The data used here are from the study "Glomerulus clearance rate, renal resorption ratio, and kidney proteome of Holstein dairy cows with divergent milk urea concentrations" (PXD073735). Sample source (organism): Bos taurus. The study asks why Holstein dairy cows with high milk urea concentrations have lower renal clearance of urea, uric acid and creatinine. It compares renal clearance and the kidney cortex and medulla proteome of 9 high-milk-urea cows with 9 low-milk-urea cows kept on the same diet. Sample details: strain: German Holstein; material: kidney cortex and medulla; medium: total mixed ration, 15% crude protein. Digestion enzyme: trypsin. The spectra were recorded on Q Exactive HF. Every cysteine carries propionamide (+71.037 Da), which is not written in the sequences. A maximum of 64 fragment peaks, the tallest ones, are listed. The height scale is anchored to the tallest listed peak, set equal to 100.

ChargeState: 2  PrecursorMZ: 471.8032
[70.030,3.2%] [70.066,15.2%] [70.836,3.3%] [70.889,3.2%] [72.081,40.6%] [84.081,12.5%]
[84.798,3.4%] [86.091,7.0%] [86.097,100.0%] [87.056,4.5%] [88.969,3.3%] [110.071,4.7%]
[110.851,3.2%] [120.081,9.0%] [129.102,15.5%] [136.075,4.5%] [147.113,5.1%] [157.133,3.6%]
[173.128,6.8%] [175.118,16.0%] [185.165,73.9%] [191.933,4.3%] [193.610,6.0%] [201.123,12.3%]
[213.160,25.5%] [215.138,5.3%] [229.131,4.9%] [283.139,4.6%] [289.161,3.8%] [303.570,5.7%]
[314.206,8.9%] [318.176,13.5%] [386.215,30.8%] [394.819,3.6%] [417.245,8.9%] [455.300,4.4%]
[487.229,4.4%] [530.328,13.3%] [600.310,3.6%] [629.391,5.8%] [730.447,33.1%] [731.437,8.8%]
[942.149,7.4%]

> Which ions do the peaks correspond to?
V immonium at 72.081 | K-17 immonium at 84.081 | L/I immonium at 86.097 | N immonium at 87.056 | y1-18 at 129.102 | y1 at 147.113 | int(TV-28) at 173.128 | a2 at 185.165 | int(TV) at 201.123 | b2 at 213.160 | int(IT) at 215.138 | b3 at 314.206 | y3 at 318.176 | y4 at 417.245 | y5 at 530.328 | y6 at 629.391 | y7 at 730.447

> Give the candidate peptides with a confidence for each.
VITVLVGNK
Confidence in the match: near certain